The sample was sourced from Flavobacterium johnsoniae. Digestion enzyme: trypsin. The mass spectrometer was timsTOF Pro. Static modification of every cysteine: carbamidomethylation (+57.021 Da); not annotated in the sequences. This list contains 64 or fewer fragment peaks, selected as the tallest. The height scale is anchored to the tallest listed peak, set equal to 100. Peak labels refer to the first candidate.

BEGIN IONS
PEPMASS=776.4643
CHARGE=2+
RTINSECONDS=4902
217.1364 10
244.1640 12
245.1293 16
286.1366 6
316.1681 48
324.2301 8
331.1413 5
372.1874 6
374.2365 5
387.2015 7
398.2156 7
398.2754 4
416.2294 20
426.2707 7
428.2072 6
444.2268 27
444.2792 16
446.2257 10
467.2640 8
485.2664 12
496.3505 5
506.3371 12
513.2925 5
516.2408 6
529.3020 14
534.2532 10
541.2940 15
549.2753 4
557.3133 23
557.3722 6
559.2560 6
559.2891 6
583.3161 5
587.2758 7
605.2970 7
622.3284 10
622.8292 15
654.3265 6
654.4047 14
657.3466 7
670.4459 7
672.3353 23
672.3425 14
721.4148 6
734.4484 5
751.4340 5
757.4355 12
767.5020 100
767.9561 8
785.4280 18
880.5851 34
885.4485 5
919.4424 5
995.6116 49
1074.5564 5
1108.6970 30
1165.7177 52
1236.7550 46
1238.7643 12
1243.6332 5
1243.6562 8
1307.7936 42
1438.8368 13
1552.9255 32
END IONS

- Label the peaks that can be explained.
  y(7) at 767.5020; y(11) at 1165.7177; y(9) at 995.6116; b(3) at 316.1681; y(12) at 1236.7550; y(13) at 1307.7936; y(8) at 880.5851; y(10) at 1108.6970; b(5) at 444.2268; b(6) at 557.3133; b(7) at 672.3353; a(5) at 416.2294; b(8) at 785.4280; b(2) at 245.1293; y(4) at 444.2792; y(13)++ at 654.4047; y(14) at 1438.8368; y(2) at 244.1640; a(2) at 217.1364; p-NH3++ at 767.9561; int. IPL at 324.2301; y(6) at 670.4459; y(4)-H2O at 426.2707; b(4) at 387.2015; y(5) at 557.3722; b(7)-H2O at 654.3265; int. MAAG at 331.1413

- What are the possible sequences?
  IMAAGLDIPLLSIPK 99%

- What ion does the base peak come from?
  At m/z 767.5020: y(7), corresponding to the last 7 residues (PLLSIPK), charge 1+.

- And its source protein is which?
  Universal stress protein UspA (BKM63_15945, A0A1J7C3V9), residues 262 to 276 (shared; other genes: 1).

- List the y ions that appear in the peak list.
  y2, y4, y5, y6, y7, y8, y9, y10, y11, y12, y13 and y14.